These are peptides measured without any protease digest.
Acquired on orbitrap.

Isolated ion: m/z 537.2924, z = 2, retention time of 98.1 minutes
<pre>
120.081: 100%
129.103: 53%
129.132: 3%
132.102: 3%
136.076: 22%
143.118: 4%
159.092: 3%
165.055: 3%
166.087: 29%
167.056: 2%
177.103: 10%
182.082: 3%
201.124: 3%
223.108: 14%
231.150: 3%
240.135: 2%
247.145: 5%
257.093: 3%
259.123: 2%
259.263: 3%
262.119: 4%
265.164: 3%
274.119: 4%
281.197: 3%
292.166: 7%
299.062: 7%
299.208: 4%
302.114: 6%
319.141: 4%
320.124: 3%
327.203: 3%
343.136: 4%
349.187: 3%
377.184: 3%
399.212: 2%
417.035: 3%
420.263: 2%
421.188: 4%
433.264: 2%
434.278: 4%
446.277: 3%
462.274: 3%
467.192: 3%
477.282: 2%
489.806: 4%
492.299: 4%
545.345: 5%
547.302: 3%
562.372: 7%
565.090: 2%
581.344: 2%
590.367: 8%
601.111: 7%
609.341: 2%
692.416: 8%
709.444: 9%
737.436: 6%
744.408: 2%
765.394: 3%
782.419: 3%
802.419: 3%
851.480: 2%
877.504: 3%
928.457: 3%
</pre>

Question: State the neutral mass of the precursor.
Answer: Neutral mass = 2 × (m/z − 1.00728) = 1072.570 Da.

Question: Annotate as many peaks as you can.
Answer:
ion	m/z
y1 +F	166.087
y2 +G	223.108
y7	782.419
b2 +KY	292.166
b3 +K	420.263
b4 +G	477.282
b5 +I	590.367
b6 +F	737.436
b7 +N	851.480
y3-H2O	319.141
y3-NH3	320.124
y4-NH3	467.192
y7-NH3	765.394
y8-NH3	928.457
a5	562.372
a6	709.444
internal FN	262.119
internal KGI	299.208
internal YKG	349.187
internal KGIF	446.277
internal YKGI	462.274
imm. F	120.081
imm. Y	136.076

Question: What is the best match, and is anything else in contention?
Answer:
1. KYKGIFNGF	99%